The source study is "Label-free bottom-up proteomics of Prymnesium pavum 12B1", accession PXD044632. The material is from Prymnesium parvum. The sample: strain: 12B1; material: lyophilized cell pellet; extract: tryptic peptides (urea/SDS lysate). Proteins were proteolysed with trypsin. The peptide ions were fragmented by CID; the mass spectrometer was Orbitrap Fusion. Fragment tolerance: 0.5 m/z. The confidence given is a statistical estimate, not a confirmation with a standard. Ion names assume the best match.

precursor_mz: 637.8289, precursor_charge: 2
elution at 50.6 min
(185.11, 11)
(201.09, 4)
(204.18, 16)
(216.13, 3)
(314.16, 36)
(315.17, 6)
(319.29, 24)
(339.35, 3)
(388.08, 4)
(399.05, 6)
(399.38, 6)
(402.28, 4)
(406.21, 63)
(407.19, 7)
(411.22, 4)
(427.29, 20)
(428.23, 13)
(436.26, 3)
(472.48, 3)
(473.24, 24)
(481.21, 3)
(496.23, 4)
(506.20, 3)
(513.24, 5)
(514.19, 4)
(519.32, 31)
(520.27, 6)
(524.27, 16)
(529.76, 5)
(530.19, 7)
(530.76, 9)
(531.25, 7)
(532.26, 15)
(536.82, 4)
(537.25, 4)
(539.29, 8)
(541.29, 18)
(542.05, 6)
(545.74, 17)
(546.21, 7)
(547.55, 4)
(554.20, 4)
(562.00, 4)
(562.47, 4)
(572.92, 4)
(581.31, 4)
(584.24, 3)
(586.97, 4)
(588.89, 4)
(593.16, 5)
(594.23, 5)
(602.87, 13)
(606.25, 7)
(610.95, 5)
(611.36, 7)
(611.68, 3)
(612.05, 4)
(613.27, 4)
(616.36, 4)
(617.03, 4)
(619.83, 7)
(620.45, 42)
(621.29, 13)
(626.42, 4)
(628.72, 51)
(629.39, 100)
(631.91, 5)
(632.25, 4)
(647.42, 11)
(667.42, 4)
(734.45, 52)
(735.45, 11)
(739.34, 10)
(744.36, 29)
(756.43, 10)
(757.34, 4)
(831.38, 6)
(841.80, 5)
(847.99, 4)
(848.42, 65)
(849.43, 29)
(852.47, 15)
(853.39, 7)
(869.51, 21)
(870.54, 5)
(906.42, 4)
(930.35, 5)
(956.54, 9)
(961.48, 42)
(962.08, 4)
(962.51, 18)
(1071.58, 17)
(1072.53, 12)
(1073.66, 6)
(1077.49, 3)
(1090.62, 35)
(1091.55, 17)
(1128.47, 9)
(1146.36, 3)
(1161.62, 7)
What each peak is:
204.18: y(2)
319.29: y(3)
406.21: y(4)
519.32: y(5)
647.42: y(6)
734.45: y(7)
848.42: y(8)
961.48: y(9)
1090.62: y(10)
545.74: y(10)^2
1161.62: y(11)
185.11: b(2)
314.16: b(3)
427.29: b(4)
541.29: b(5)
756.43: b(7)
869.51: b(8)
956.54: b(9)
1071.58: b(10)
1128.47: b(11)
831.38: y(8)-17
524.27: b(5)-17
611.36: b(6)-17
739.34: b(7)-17
852.47: b(8)-17
399.38: a(4)
513.24: a(5)
628.72: precursor-18^2
407.19: y(4) isotope
520.27: y(5) isotope
735.45: y(7) isotope
757.34: b(7) isotope
849.43: y(8) isotope
853.39: b(8)-17 isotope
870.54: b(8) isotope
1091.55: y(10) isotope
Best hit: IAELNSQLSDGK
Estimated probability: 99%
Precursor mass error: -6.4 ppm
Matched intensity: 58%
From protein: Uncharacterized protein (AB1Y20_021826, A0AB34JML6)
Protein positions: 353-364
Protein's organism: Prymnesium parvum
Precursor neutral mass: 1273.643 Da